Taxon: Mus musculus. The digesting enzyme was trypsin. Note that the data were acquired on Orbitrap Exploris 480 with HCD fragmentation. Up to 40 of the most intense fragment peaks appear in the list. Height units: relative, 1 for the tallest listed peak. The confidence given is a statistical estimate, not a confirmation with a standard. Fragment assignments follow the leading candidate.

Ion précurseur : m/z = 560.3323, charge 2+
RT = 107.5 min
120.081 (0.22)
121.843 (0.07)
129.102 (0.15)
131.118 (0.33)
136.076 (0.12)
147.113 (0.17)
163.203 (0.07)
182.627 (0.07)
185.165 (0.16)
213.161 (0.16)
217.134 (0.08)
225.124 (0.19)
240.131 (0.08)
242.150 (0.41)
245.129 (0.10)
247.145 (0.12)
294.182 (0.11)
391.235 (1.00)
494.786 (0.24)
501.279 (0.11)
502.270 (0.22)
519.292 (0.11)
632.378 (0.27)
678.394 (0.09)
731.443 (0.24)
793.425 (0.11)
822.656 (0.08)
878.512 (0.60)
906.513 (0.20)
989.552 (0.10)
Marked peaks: y1 +K (147.11); y2 +F (294.18); y3 +P (391.24); y4 +Q (519.29); y5 +L (632.38); y6 +V (731.44); y7 +F (878.51); b2 +IQ (242.15); y1-H2O (129.10); y4-H2O (501.28); y4-NH3 (502.27); y8-NH3 (989.55); b2-NH3 (225.12); VL-CO internal (185.17); VL internal (213.16); PF-CO internal (217.13); PF internal (245.13); FV internal (247.15); immonium F (120.08)
Best match: IQFVLQPFK, near certain, 99%
Mods: none
Formula: C56H86N12O12
Theoretical neutral mass: 1118.6488 Da
Error: +1.1 ppm
Intensity explained: 76%
Backbone bonds with an ion: 7 of 8
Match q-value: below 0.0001
Source protein: TRAF-interacting protein with FHA domain-containing protein A (Tifa, Q793I8)
Residues the ladder does not order: I1-Q2